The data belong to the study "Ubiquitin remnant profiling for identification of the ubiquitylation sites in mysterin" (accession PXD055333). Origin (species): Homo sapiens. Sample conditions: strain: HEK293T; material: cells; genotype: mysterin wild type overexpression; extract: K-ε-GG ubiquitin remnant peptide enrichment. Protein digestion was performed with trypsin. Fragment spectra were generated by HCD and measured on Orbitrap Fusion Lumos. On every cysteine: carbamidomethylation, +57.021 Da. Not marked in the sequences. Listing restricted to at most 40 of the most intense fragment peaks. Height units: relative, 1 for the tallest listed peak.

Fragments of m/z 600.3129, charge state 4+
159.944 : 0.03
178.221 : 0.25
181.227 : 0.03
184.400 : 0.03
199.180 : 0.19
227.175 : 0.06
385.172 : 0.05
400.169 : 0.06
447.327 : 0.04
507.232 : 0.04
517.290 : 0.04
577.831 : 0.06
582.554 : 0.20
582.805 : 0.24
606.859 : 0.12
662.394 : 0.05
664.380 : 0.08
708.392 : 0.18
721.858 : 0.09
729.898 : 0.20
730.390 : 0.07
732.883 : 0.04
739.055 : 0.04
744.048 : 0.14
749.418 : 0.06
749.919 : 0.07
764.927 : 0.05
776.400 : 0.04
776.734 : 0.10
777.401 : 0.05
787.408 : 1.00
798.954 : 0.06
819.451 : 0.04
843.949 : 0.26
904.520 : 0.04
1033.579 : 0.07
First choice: APGSAGHYELPWVEK[+114.0429]YRPVK - probable
Modified residues: a diglycine remnant of ubiquitin on K15
Molecular formula: C111H164N30O30
Precursor error: -0.2 ppm
Explained intensity: 25%
Backbone bonds with an ion: 7 of 19
Source protein: Replication factor C subunit 2 (RFC2, P35250)
Position in protein: 27-46
Measured neutral mass: 2397.222 Da
Order not fixed by the main ion series: G3-E9, P11-V13, Y16-K20
Fragment assignments: {"517.29": "y7++", "582.55": "y19++++", "582.81": "y19++++ iso1", "662.39": "y5", "708.39": "y10++", "744.05": "y18+++", "764.93": "y11++", "776.40": "y19+++", "904.52": "y6", "1033.58": "y7"}